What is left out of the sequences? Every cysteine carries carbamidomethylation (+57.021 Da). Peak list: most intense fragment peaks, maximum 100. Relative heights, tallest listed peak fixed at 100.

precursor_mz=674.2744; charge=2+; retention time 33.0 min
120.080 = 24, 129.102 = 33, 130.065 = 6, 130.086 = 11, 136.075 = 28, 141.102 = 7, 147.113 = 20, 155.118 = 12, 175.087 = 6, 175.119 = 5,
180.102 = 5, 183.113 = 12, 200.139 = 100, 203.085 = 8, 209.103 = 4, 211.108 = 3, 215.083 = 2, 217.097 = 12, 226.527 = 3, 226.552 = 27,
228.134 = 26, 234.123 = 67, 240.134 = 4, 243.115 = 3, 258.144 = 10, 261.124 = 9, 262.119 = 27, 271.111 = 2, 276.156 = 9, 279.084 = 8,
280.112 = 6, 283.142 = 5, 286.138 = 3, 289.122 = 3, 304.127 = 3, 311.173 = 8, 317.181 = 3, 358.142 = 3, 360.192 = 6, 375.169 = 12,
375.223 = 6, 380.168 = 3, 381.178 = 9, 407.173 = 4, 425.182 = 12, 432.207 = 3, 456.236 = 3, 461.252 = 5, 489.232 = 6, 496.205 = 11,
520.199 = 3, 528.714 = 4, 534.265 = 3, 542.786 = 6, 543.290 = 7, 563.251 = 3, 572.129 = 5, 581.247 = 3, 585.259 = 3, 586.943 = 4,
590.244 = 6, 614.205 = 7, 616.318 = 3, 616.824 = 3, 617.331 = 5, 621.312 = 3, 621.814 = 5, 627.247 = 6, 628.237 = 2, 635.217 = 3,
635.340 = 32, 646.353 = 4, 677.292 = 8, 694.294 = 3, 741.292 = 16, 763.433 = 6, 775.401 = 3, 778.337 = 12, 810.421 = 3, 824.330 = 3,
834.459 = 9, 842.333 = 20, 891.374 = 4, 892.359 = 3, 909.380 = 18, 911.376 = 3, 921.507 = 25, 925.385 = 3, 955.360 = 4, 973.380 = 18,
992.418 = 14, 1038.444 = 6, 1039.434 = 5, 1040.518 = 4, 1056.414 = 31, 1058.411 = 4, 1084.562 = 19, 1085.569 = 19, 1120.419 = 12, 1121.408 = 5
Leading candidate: NIM(+15.99)MTNMDM(+15.99)SK (99%)
Elemental formula: C51H90N14O20S4 | Theoretical neutral mass: 1346.5339 Da | Precursor mass error: +0.3 ppm | Backbone bonds with an ion: 8 of 10 | Protein: Flagellin (Ferpe_1849, H9UEF6) | Protein positions: 15-25 | Organism: Fervidobacterium pennivorans
Assignments:
200.139 a2
129.102 y1-H2O
1056.414 y9-CH4SO
228.134 b2
147.113 y1
842.333 y7
909.380 y8-CH4SO
973.380 y8
741.292 y6
375.169 b3
778.337 y7-CH4SO
1120.419 y9
496.205 y4
130.086 y1-NH3
381.178 y3
677.292 y6-CH4SO
311.173 b3-CH4SO
627.247 y5
955.360 y8-H2O
317.181 y3-CH4SO
432.207 y4-CH4SO
563.251 y5-CH4SO
824.330 y7-H2O
358.142 b3-NH3
211.108 b2-NH3

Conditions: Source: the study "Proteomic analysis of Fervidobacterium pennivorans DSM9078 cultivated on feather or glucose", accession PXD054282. Biological source: Fervidobacterium pennivorans DSM 9078. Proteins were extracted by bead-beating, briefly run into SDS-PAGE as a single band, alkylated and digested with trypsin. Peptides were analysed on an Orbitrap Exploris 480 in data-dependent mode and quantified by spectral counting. Experimental condition: strain: DSM 9078; genome: CP003260. Proteins were cut into peptides with trypsin. MS/MS acquired on Orbitrap Exploris 480.